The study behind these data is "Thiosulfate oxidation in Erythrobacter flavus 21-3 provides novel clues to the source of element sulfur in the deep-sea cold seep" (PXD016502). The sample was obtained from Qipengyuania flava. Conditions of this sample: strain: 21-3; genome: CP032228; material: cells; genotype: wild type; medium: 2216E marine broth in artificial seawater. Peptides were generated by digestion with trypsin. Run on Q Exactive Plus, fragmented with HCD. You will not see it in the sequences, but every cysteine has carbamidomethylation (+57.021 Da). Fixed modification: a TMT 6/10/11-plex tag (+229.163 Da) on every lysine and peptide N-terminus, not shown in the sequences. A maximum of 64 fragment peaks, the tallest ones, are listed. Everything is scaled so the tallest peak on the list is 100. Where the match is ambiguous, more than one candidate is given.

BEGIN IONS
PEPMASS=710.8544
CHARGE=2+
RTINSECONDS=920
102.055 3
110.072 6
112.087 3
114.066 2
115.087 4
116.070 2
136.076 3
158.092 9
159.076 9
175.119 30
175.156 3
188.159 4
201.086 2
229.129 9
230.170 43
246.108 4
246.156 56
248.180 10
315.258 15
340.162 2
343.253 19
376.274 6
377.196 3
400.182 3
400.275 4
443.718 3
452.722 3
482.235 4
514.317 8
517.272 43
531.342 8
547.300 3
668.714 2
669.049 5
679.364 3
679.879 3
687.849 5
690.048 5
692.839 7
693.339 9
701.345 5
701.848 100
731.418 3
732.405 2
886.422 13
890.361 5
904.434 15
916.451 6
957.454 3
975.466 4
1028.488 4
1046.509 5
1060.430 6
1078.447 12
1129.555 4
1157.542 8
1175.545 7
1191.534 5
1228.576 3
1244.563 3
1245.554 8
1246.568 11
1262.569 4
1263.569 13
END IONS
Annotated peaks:
175.119,y1 +R
246.156,y2 +A
517.272,y5 +AAE
1078.447,y10
343.253,b1 +I
400.275,b2 +G
514.317,b3 +N
904.434,b6 +W[Dioxidation]GD
975.466,b7 +A
1046.509,b8 +A
1175.545,b9 +E
158.092,y1-NH3
229.129,y2-NH3
890.361,y8-NH3
886.422,b6-H2O
957.454,b7-H2O
1028.488,b8-H2O
1157.542,b9-H2O
1228.576,b10-H2O
315.258,a1
701.848,prec-H2O++
201.086,int(AE)
102.055,immonium E
112.087,immonium R-NH3
230.170,whole tag
Top candidate: IGNW[Dioxidation]GDAAEAR
Estimated confidence: fairly high
Modified residues: dioxidation on W4 | Chemical formula: C57[13C]4H94N17[15N]O21 | Precursor error: -0.2 ppm | Share of listed intensity explained: 69% | Backbone bonds with an ion: 8 of 10 | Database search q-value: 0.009 | Protein match: Inorganic pyrophosphatase (ppa, A0A222ESJ2) | Precursor neutral mass: 1419.694 Da | Residues whose order the peaks leave open: W4-D6